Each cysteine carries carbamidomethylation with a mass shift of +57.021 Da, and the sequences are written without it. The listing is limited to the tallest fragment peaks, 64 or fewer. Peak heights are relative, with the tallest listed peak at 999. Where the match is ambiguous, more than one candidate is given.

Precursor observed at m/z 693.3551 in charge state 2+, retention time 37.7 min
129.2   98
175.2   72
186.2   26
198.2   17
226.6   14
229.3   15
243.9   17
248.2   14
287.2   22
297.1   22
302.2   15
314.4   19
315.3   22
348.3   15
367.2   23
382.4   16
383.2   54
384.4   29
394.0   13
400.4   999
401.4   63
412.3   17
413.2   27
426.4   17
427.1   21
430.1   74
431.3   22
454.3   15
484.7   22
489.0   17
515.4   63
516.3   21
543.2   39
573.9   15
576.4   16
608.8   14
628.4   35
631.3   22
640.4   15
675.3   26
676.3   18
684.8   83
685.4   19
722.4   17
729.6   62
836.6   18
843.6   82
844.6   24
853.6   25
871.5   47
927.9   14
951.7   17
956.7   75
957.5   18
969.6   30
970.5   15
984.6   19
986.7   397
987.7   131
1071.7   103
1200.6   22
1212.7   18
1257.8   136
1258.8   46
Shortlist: {"KGEDLNTLDPQR": "99%"}
Mods: none; Formula: C57H96N18O22; Protein match: DNA topoisomerase 1 (topA, Q9RUL0); Neutral mass: 1384.696 Da
Peak labels:
m/z 175.2: y1 +R
m/z 400.4: y3 +PQ
m/z 628.4: y5 +LD
m/z 729.6: y6 +T
m/z 843.6: y7 +N
m/z 956.7: y8 +L
m/z 1071.7: y9 +D
m/z 1200.6: y10 +E
m/z 1257.8: y11 +G
m/z 186.2: b2 +KG
m/z 315.3: b3 +E
m/z 871.5: b8
m/z 986.7: b9 +D
m/z 383.2: y3-NH3
m/z 297.1: b3-H2O
m/z 413.2: b4-NH3
m/z 853.6: b8-H2O
m/z 969.6: b9-NH3
m/z 287.2: a3
m/z 684.8: prec-H2O++
m/z 401.4: y3 13C
m/z 844.6: y7 13C
m/z 957.5: y8 13C
m/z 970.5: b9-NH3 13C
m/z 987.7: b9 13C
m/z 1258.8: y11 13C

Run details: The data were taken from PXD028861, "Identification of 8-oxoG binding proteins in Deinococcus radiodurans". Origin (species): Deinococcus radiodurans R1 = ATCC 13939 = DSM 20539. Conditions of this sample: strain: R1 (ATCC 13939); material: whole-cell lysate; genotype: wild type; treatment: 8-oxoG-modified RNA bait; medium: TGY; time: harvested at OD600 0.8; extract: RNA affinity pull-down eluate. Enzymatic digestion was performed using trypsin. Spectra were acquired by HCD fragmentation. Fragment masses are of low resolution, good to about 0.5 m/z.